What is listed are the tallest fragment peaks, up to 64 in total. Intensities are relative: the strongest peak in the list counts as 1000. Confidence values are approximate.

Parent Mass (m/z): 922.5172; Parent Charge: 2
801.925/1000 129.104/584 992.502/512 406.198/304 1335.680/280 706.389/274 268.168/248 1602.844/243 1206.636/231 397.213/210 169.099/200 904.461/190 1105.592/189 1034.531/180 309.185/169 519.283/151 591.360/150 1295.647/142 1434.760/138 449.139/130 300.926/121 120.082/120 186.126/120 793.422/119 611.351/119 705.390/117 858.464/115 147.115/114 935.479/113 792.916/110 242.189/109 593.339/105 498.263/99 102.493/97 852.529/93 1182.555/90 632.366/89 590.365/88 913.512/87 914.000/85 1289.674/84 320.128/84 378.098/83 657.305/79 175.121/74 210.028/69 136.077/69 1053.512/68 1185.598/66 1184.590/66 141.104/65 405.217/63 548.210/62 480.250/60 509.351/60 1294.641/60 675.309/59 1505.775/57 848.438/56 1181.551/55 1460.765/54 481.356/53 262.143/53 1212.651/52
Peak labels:
m/z 147.12: y1 +K
m/z 262.14: y2 +D
m/z 406.20: y4 +GS
m/z 519.28: y5 +I
m/z 632.37: y6 +I
m/z 935.48: y9 +STD
m/z 992.50: y10 +G
m/z 1105.59: y11 +L
m/z 1206.64: y12 +T
m/z 1335.68: y13 +E
m/z 1434.76: y14 +V
m/z 1505.78: y15 +A
m/z 1602.84: y16 +P
m/z 801.93: y16^2
m/z 858.46: y17^2 +L
m/z 242.19: b2 +KL
m/z 509.35: b5 +PAV
m/z 852.53: b8 +ETL
m/z 1212.65: b12
m/z 129.10: y1-H2O
m/z 792.92: y16-H2O^2
m/z 481.36: a5
m/z 913.51: p-H2O^2
m/z 914.00: p-NH3^2
m/z 141.10: internal PA-CO
m/z 169.10: internal PA
m/z 268.17: internal PAV
m/z 397.21: internal PAVE
m/z 498.26: internal PAVET
m/z 611.35: internal PAVETL
m/z 793.42: y16-H2O^2 isotope
Peptide call: KLPAVETLGSTDIIGSDK [99%]
Elemental formula: C80H138N20O29
Theoretical neutral mass: 1842.9939 Da
Cleavages seen: 14 of 17
Precursor neutral mass: 1843.020 Da

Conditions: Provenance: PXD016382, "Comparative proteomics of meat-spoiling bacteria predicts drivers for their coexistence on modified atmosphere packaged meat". Recorded for this sample: material: bacterial cells; medium: meat simulation medium; time: exponential growth phase. The proteins underwent trypsin digestion. Mass spectrometer: Q Exactive HF-X. Fragmentation method: HCD.